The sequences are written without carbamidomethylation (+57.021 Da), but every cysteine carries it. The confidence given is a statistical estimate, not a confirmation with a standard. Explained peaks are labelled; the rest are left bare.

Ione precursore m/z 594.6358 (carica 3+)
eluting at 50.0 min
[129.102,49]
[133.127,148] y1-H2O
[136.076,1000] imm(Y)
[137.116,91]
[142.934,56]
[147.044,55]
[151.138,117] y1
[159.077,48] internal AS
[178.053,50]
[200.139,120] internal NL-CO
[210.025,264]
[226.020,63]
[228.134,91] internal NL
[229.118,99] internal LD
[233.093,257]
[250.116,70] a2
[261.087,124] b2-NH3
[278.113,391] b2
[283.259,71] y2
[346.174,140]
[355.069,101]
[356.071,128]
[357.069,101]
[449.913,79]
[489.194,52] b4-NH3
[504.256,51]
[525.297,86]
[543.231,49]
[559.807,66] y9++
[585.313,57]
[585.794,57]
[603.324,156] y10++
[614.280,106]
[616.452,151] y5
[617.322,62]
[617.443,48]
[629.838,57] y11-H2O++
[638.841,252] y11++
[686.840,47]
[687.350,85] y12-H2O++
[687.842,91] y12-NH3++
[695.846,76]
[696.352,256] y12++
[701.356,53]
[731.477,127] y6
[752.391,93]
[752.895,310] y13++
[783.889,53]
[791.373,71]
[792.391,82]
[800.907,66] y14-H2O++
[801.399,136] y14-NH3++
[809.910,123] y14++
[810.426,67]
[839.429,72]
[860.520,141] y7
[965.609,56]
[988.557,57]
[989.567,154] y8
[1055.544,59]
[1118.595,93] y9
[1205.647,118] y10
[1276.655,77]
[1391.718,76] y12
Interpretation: YNLDASEEEDSNK(+4.03)K(+4.03)K(+4.03)
Conf.: almost certain, 99%
Elemental formula: C73H104[2H]12N20O31 | Protein: Zinc finger Ran-binding domain-containing protein 2 (ZRANB2, O95218) | Organism: Homo sapiens

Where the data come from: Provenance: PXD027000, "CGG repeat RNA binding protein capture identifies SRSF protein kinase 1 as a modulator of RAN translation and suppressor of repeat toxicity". Sample: Homo sapiens. Cleavage enzyme: trypsin. The measurements used Orbitrap Fusion as the mass spectrometer and HCD for fragmentation.